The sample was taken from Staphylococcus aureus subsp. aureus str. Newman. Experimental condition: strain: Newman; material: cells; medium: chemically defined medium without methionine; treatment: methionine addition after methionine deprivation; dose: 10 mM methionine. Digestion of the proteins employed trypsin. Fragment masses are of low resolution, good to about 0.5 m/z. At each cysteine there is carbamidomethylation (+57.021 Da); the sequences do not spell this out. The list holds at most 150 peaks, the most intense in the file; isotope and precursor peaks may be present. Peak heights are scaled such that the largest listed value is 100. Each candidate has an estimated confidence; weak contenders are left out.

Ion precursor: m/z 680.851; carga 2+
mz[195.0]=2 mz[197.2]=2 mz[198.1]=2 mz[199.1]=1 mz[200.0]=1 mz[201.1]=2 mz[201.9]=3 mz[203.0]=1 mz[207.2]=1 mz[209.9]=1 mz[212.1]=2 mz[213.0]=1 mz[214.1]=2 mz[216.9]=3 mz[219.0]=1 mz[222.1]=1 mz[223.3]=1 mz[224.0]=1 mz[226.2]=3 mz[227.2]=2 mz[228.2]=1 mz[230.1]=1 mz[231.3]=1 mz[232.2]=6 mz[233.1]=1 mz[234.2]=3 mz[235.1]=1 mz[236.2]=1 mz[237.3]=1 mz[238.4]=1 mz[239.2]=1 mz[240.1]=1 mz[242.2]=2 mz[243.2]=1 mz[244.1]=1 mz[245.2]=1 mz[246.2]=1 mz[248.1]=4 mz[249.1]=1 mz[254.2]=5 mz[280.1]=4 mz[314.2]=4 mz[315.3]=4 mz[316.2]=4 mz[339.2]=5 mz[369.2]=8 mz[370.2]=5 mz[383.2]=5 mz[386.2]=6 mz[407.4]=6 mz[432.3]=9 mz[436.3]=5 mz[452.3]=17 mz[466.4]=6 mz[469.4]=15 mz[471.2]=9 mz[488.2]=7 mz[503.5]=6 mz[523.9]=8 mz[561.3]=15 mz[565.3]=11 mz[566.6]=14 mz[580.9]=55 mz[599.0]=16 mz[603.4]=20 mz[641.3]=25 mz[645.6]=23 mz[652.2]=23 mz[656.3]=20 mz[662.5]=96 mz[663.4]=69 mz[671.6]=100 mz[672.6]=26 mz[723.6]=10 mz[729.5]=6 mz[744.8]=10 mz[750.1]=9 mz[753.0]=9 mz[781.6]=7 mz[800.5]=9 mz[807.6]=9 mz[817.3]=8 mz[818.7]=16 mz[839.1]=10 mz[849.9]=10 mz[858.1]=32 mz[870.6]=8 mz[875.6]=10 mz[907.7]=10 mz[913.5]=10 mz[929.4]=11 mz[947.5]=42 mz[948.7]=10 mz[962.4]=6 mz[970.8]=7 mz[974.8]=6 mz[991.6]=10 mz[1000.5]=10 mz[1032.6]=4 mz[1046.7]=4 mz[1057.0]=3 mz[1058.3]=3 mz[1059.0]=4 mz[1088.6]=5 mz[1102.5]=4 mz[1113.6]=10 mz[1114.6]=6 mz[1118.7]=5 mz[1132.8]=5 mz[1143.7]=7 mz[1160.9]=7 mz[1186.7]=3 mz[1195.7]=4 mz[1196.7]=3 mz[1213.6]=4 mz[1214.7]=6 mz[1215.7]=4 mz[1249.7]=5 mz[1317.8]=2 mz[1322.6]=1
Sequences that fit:
- AENVEKEEAITK - almost certain
Molecular formula: C57H97N15O23
Monoisotopic mass: 1359.6882 Da
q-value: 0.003
Organism: Staphylococcus aureus
Observed mass: 1359.687 Da
Specificity: one end was not made by the enzyme
Peak labels:
248.1  y2
386.2  a4
432.3  y4
523.9  y9++
561.3  y5
580.9  y10++
645.6  y11++
671.6  parent-H2O++
800.5  y7-H2O or b7
929.4  b8
947.5  y8
948.7  y8 iso1
1000.5  b9
1046.7  y9
1113.6  b10
1114.6  b10 iso1
1143.7  y10-NH3
1214.7  b11
1215.7  b11 iso1